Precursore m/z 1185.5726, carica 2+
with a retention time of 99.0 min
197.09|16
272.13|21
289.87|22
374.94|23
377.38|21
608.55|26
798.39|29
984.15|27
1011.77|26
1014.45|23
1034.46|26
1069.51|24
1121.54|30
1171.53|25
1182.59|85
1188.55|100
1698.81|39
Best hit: EAALASEPDKGLPGPEGFLQEQS (0.60)
Precursor neutral mass: 2369.131 Da
Peak identities:
  272.13 b3
  1034.46 y9
  1069.51 b11
  1171.53 y11-NH3
  1182.59 b12
  1188.55 y11
  1698.81 y16

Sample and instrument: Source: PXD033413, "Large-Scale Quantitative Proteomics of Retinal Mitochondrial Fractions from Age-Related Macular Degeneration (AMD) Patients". Material from Homo sapiens was analysed. Sample details: material: retinal pigment epithelium, organelle-enriched fraction; clinical group: no AMD (Minnesota Grading System stage 1). The enzyme used for digestion was trypsin. Which instrument? Orbitrap Fusion Lumos.